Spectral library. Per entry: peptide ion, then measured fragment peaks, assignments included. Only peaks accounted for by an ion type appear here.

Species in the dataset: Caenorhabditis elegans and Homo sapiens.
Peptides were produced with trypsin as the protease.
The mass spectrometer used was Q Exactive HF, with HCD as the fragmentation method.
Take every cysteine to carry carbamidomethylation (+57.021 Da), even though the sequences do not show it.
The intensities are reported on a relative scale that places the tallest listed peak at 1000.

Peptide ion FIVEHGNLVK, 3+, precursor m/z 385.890
84.0450=57 [imm E-H2O] 84.0814=153 [imm K-NH3] 86.0971=590 [imm L/I]
102.0554=79 [imm E] 110.0717=278 [imm H] 120.0811=1000 [imm F]
129.1025=175 [y(1)-H2O] 130.0865=172 [y(1)-NH3] 147.1129=215 [y(1)]
185.1651=76 [internal IV-CO] 213.1600=30 [internal IV] 233.1651=165 [a(2)]
246.1807=29 [y(2)] 249.0986=27 [internal EH-H2O] 261.1579=34 [b(2)]
267.1089=71 [internal EH] 334.1980=88 [y(6)++] 389.7137=45 [y(7)-H2O++]
422.2167=48 [internal HGNL] 448.2531=42 [y(8)++] 530.3297=45 [y(5)]
667.3906=48 [y(6)]
Probability: 0.98

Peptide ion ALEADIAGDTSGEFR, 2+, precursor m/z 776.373
120.0812=233 [imm F] 157.1336=639 [a(2)] 158.0929=86 [y(1)-NH3]
173.0930=76 [internal EA-CO] 175.1193=524 [y(1)] 183.0768=140 [internal EA-H2O]
185.1287=669 [b(2)] 201.0882=76 [internal EA] 201.1233=147 [internal DI-CO]
215.1407=87 [internal LE-CO] 229.1199=91 [internal DI] 243.1333=100 [internal LE]
298.1053=188 [internal EAD-H2O] 300.1548=135 [internal ADI] 314.1707=314 [b(3)]
316.1133=216 [internal EAD] 322.1876=208 [y(2)] 371.1924=135 [internal ADIA]
385.2079=97 [b(4)] 429.1970=116 [internal LEAD] 482.2240=114 [b(5)-H2O]
500.2353=260 [b(5)] 696.3331=408 [y(6)] 868.3810=662 [y(8)]
939.4183=1000 [y(9)] 1052.5029=300 [y(10)] 1167.5280=284 [y(11)]
1238.5668=233 [y(12)] 1367.6119=116 [y(13)]
Probability: 0.99